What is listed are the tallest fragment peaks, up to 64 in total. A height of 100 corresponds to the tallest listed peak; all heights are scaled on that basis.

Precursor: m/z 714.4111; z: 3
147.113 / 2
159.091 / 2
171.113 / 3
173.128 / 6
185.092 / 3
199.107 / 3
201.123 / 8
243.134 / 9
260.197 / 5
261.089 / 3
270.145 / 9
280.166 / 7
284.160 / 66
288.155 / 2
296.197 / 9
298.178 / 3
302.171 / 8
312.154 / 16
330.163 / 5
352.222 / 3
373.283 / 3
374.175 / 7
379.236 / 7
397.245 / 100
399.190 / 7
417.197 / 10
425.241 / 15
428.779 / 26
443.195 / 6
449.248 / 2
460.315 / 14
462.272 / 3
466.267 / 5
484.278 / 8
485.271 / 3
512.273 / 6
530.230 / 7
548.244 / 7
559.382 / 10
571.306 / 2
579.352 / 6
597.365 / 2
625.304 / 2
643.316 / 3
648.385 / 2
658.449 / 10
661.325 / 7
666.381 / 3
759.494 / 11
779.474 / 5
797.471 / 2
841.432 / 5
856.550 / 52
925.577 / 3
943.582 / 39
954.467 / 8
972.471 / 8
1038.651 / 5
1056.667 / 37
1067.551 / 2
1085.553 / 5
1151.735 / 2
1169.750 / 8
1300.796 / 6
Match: TD(-h2o)LLSSLEMILSPTVVSILK
Probability: 70%
Other contenders: T(-h2o)DLLSSLEMILSPTVVSILK (5%)
Localization is not certain.
Observed mass: 2140.211 Da
Peaks accounted for, assuming the first: 147.113: y1, 171.113: int PT-CO, 173.128: int LS-CO, 185.092: int SP, 199.107: int PT, 201.123: int LS, 243.134: int LE, 260.197: y2, 261.089: int EM, 270.145: int LSS-H2O, 280.166: int LSP-H2O, 284.160: a3, 288.155: int LSS, 298.178: int LSP, 312.154: b3, 330.163: int SLE, 373.283: y3, 374.175: int LEM, 397.245: a4, 417.197: int SSLE, 425.241: b4, 428.779: y8^2, 460.315: y4, 484.278: a5, 512.273: b5, 559.382: y5, 597.365: int PTVVSI, 648.385: y18^3, 658.449: y6, 759.494: y7, 841.432: b8, 856.550: y8, 925.577: y9-H2O, 943.582: y9, 954.467: b9-H2O, 972.471: b9, 1038.651: y10-H2O, 1056.667: y10, 1067.551: b10-H2O, 1085.553: b10, 1151.735: y11-H2O, 1169.750: y11, 1300.796: y12

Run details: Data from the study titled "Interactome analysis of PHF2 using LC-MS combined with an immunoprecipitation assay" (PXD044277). The sample was obtained from Homo sapiens. Sample conditions: strain: HepG2; material: cells; genotype: overexpression of Flag/SBP-tagged PHF2; extract: anti-Flag affinity pull-down; treatment: bait: Flag/SBP-PHF2. The proteins were cleaved with trypsin. Instrument: Q Exactive, HCD.